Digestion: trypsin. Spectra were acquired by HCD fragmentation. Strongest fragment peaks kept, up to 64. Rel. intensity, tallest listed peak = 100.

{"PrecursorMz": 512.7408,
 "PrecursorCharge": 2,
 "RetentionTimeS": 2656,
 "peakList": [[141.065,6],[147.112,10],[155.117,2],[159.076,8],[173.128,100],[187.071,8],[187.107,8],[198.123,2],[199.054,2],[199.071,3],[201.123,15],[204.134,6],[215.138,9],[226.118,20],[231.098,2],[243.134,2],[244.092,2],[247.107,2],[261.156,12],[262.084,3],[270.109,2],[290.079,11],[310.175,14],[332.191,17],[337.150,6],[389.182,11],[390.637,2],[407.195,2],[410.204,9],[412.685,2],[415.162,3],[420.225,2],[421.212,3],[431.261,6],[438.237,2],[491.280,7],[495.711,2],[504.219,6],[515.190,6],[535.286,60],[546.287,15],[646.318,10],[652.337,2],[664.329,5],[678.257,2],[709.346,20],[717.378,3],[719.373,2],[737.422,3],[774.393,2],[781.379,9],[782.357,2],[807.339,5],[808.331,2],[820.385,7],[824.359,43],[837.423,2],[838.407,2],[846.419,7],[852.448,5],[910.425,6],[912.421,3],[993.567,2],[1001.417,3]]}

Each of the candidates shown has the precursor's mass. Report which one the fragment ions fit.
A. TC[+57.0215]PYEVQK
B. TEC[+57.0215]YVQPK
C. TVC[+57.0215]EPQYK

The peptide is TVC[+57.0215]EPQYK (C).

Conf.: 99%
Ion assignments: y1 at 147.11, a2 at 173.13, int(PQ-CO) at 198.12, b2 at 201.12, int(PQ) at 226.12, int(C[+57.0215]E-CO) at 262.08, int(C[+57.0215]E) at 290.08, y2 at 310.18, int(PQY) at 389.18, y6++ at 412.69, y3-H2O at 420.23, y3-NH3 at 421.21, y3 at 438.24, int(C[+57.0215]EPQ) at 515.19, y4 at 535.29, y5-H2O at 646.32, y5 at 664.33, y6-NH3 at 807.34, y6 at 824.36